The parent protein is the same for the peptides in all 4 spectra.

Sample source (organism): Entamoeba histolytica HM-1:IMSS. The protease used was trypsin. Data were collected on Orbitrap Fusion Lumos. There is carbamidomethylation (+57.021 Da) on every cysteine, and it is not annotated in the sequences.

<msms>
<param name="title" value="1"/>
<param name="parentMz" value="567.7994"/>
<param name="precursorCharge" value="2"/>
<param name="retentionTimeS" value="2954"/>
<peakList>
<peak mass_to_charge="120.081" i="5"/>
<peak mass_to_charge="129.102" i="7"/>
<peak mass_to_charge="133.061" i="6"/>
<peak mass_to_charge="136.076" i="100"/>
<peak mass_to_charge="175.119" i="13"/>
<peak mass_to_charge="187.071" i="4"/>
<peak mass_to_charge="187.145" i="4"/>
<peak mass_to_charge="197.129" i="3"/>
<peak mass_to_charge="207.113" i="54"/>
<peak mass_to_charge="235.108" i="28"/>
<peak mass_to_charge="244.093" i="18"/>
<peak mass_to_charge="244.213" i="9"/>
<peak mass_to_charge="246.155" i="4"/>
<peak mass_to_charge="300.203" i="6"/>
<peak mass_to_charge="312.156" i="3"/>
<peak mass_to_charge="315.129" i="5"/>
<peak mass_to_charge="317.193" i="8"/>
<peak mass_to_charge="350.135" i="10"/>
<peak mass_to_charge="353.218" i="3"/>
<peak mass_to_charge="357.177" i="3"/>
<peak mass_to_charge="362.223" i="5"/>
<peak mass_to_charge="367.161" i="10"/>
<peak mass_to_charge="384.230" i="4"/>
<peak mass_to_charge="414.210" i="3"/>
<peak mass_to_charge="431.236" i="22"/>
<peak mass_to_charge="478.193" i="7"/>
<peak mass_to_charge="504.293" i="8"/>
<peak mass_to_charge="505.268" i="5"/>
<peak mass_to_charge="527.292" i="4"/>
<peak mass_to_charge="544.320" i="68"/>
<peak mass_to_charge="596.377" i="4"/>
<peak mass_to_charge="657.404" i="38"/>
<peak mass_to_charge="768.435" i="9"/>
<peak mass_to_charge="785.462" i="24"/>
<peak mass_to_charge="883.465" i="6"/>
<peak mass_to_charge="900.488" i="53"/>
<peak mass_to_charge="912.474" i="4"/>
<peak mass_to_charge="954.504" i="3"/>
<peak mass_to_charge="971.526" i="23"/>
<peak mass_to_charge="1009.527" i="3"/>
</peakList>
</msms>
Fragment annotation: 175.119 y1, 246.155 y2, 317.193 y3, 431.236 y4, 544.320 y5, 657.404 y6, 785.462 y7, 900.488 y8, 971.526 y9, 235.108 b2, 350.135 b3, 478.193 b4, 414.210 y4-NH3, 527.292 y5-NH3, 768.435 y7-NH3, 883.465 y8-NH3, 954.504 y9-NH3, 207.113 a2, 187.071 internal AD, 244.093 internal DQ, 315.129 internal ADQ, 357.177 internal DQI, 136.076 imm Y
Peptide matches:
1) YADQILNAAR (almost certain)

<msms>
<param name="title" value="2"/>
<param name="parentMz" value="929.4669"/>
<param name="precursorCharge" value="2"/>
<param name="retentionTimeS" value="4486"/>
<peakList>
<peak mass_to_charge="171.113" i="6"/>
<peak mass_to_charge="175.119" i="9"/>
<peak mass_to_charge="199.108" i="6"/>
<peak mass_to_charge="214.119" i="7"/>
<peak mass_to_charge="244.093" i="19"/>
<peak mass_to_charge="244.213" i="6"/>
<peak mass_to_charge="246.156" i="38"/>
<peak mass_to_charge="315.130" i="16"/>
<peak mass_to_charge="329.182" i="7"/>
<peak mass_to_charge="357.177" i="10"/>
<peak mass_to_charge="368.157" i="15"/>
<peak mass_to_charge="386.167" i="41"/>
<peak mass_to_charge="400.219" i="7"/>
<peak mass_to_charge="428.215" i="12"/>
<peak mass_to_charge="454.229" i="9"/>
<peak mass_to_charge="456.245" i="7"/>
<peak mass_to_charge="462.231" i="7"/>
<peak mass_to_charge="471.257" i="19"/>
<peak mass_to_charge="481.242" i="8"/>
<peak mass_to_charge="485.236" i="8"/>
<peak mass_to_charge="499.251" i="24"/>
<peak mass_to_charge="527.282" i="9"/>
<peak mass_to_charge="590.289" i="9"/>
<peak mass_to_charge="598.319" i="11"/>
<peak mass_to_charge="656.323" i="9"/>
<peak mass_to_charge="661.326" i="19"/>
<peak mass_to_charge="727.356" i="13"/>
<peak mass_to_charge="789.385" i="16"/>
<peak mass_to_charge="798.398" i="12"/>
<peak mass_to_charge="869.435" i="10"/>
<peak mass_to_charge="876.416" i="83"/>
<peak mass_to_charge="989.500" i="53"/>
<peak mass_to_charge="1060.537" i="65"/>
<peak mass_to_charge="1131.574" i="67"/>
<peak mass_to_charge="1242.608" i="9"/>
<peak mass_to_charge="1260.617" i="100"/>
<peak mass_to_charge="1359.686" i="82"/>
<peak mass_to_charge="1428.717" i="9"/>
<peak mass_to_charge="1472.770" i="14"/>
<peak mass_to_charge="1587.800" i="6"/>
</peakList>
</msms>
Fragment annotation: 175.119 y1, 246.156 y2, 462.231 y4, 590.289 y5, 661.326 y6, 789.385 y7, 876.416 y8, 989.500 y9, 1060.537 y10, 1131.574 y11, 1260.617 y12, 1359.686 y13, 1472.770 y14, 1587.800 y15, 214.119 b3, 386.167 b5, 499.251 b6, 598.319 b7, 727.356 b8, 798.398 b9, 869.435 b10, 1242.608 y12-H2O, 368.157 b5-H2O, 481.242 b6-H2O, 471.257 a6, 244.093 internal AGD, 315.130 internal AAGD, 329.182 internal ISQ, 357.177 internal AGDI, 400.219 internal AISQ
Peptide matches:
1) AAAGDIVEAAISQAQTDAR (almost certain)

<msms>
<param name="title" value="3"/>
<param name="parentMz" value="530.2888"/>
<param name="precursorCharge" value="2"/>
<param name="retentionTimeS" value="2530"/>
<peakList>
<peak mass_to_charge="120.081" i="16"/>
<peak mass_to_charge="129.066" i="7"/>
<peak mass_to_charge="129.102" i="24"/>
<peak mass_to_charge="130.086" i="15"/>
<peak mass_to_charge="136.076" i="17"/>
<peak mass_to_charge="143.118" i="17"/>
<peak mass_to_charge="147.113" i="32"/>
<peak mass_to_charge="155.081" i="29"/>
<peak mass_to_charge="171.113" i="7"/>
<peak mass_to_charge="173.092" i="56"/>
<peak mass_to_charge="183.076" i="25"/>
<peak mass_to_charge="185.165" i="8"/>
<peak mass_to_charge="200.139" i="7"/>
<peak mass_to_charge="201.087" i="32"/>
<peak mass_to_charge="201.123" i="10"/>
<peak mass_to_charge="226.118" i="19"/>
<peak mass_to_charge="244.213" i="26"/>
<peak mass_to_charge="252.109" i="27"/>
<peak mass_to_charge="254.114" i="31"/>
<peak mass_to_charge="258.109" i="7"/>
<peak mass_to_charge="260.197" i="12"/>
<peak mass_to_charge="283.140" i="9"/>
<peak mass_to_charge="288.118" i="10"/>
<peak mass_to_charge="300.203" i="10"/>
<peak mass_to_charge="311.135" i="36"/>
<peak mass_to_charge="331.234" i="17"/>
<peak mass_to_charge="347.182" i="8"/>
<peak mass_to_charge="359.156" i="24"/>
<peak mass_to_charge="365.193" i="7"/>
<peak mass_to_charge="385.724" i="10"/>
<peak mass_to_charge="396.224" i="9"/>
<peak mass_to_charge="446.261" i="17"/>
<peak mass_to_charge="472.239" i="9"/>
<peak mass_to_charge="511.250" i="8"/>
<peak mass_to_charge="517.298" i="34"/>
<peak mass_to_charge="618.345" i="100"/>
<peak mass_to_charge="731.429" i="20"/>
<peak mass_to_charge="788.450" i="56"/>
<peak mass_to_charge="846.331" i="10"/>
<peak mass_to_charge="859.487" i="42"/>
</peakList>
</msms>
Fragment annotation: 147.113 y1, 260.197 y2, 331.234 y3, 446.261 y4, 517.298 y5, 618.345 y6, 731.429 y7, 788.450 y8, 859.487 y9, 201.087 b2, 129.102 y1-H2O, 130.086 y1-NH3, 385.724 y8-H2O++, 183.076 b2-H2O, 254.114 b3-H2O, 311.135 b4-H2O, 173.092 a2, 129.066 internal AG, 143.118 internal GL-CO, 171.113 internal GL, 258.109 internal ADA, 288.118 internal TAD, 359.156 internal TADA
Peptide matches:
1) EAAGLTADAIK (almost certain)

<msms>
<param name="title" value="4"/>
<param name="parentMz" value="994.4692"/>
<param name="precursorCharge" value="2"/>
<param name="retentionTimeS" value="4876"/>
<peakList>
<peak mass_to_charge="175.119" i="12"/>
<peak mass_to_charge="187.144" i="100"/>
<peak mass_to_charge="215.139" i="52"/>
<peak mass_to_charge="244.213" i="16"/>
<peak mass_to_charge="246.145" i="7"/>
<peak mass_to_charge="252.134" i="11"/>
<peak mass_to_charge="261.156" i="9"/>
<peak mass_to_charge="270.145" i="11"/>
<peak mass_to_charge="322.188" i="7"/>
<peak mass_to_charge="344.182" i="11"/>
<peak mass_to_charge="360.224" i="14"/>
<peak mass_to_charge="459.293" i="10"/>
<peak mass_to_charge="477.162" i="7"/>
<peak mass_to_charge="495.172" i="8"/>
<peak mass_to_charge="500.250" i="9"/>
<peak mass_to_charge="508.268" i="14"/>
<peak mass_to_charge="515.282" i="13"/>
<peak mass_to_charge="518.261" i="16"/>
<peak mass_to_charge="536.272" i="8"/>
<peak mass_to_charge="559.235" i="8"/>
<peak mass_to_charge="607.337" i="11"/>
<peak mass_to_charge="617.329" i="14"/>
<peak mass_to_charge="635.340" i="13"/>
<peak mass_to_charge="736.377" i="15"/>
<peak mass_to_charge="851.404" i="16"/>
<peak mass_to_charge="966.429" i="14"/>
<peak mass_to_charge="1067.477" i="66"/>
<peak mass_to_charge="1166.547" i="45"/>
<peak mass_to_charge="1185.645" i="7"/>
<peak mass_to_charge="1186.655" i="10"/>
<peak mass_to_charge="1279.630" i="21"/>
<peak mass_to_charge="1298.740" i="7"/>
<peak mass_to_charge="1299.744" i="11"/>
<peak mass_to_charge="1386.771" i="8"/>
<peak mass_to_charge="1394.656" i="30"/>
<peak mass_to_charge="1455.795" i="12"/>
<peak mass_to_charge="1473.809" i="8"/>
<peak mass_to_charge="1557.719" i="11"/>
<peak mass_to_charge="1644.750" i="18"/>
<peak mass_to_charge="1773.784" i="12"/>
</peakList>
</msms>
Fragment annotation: 175.119 y1, 322.188 y2, 508.268 y3, 607.337 y4, 736.377 y5, 851.404 y6, 966.429 y7, 1067.477 y8, 1166.547 y9, 1279.630 y10, 1394.656 y11, 1557.719 y12, 1644.750 y13, 1773.784 y14, 215.139 b2, 344.182 b3, 187.144 a2, 495.172 internal ESYD
Peptide matches:
1) TIESYDLVTDDEVWFR (almost certain)

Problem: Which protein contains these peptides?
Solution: Filopodin, putative (EHI_080740, C4M9P2).

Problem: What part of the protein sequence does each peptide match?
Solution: TIESYDLVTDDEVWFR (56-71), AAAGDIVEAAISQAQTDAR (591-609), EAAGLTADAIK (785-795), YADQILNAAR (840-849).

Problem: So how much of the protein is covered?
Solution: Of the 1356 residues in the protein, the peptides cover 56, or 4%.